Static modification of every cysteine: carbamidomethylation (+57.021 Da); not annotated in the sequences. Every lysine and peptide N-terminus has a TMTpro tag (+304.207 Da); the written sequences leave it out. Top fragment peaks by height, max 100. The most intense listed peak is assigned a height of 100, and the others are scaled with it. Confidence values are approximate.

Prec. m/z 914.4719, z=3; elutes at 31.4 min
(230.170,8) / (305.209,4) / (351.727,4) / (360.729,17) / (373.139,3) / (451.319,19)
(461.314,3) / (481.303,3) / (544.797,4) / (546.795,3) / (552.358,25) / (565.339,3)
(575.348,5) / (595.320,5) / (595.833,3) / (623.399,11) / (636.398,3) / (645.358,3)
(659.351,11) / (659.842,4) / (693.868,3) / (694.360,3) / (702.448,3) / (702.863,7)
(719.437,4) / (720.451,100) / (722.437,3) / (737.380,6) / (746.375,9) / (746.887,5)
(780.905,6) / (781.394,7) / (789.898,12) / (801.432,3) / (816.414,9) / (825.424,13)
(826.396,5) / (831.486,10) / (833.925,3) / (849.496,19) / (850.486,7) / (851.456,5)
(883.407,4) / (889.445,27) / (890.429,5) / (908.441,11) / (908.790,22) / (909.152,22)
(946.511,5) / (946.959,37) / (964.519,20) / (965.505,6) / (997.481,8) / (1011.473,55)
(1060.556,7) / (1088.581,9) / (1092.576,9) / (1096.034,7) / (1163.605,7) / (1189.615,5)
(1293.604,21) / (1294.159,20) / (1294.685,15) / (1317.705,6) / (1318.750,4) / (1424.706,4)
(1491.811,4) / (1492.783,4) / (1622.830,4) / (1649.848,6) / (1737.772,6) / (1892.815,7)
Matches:
1) RNPETSVTQSSSAQDEPATK	0.99
Formula: C101[13C]14H191N29[15N]4O43 | Calculated monoisotopic mass: 2740.4125 Da | Precursor mass error: -6.8 ppm | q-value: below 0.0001 | Protein: Pre-mRNA-splicing factor CWC22 homolog (CWC22, Q9HCG8) | Residues: 97-116 | Observed mass: 2740.394 Da
Peak identities: 720.45 -> y4, 1011.47 -> b16^2+, 946.96 -> b15^2+, 889.45 -> b14^2+, 552.36 -> y2, 908.79 -> parent-NH3^3+, 964.52 -> y6, 849.50 -> y5, 451.32 -> y1, 360.73 -> y4^2+, 825.42 -> b13^2+, 789.90 -> b12^2+, 623.40 -> y3, 659.35 -> b9^2+, 831.49 -> y5-H2O, 816.41 -> b13-H2O^2+, 1092.58 -> y7, 746.38 -> b11^2+, 1088.58 -> b7, 702.86 -> b10^2+, 781.39 -> b12-NH3^2+, 1163.61 -> y8, 780.91 -> b12-H2O^2+, 1649.85 -> b13, 737.38 -> b11-H2O^2+, 1317.71 -> b9, 946.51 -> y6-H2O, 575.35 -> b2, 595.32 -> b8^2+, 1424.71 -> y11, 544.80 -> b7^2+, 351.73 -> y4-H2O^2+, 801.43 -> b4, 693.87 -> b10-H2O^2+, 702.45 -> y4-H2O, 461.31 -> b1, 694.36 -> b10-NH3^2+, 546.80 -> y7^2+

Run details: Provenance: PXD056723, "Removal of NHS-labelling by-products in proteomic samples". The study covers Homo sapiens and Bos taurus. Peptides were produced with trypsin as the protease. Instrument: Orbitrap Ascend (fragmentation by HCD).